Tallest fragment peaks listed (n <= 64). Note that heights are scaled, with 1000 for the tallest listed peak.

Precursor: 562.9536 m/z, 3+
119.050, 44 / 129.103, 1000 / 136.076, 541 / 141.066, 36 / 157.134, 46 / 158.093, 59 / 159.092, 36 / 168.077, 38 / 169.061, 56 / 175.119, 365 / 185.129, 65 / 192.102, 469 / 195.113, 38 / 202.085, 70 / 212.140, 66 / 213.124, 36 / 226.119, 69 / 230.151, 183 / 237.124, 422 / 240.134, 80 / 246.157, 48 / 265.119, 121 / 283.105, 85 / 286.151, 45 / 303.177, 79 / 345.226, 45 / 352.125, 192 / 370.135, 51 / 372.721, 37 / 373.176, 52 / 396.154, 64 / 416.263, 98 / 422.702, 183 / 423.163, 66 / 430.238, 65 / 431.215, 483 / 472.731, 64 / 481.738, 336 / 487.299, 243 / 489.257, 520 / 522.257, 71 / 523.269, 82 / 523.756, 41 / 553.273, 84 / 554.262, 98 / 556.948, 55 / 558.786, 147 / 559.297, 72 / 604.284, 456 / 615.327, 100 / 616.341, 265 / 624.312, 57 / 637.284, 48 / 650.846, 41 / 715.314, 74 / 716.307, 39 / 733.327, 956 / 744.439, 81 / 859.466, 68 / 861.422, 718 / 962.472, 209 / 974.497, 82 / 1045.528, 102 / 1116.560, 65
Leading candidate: QGNSALAADDKEAAVAR
Match confidence: confident, 99%
Mods: none | Chemical formula: C68H115N23O27 | Explained intensity: 24% | Bond coverage: 13 of 16 | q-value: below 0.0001 | Measured neutral mass: 1685.839 Da | Residues whose order the peaks leave open: Q1-S4
Assigned peaks: 158.093 a2+, 168.077 b2-H2O+, 169.061 b2-NH3+, 175.119 y1+, 246.157 y2+, 283.105 b3-NH3+, 345.226 y3+, 370.135 b4-NH3+, 372.721 y7++, 416.263 y4+, 430.238 y8++, 487.299 y5+, 523.269 y10++, 553.273 b6-H2O+, 554.262 b6-NH3+, 556.948 precursor-H2O+++, 558.786 y11++, 615.327 y12++, 616.341 y6+, 624.312 b7-H2O+, 650.846 y13++, 744.439 y7+, 859.466 y8+, 974.497 y9+, 1045.528 y10+, 1116.560 y11+

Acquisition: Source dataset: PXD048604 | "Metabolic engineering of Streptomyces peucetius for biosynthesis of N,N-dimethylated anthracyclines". The sample comes from Streptomyces peucetius subsp. caesius. Cleavage enzyme: trypsin. The mass spectrometer used was Q Exactive HF, with HCD as the fragmentation method.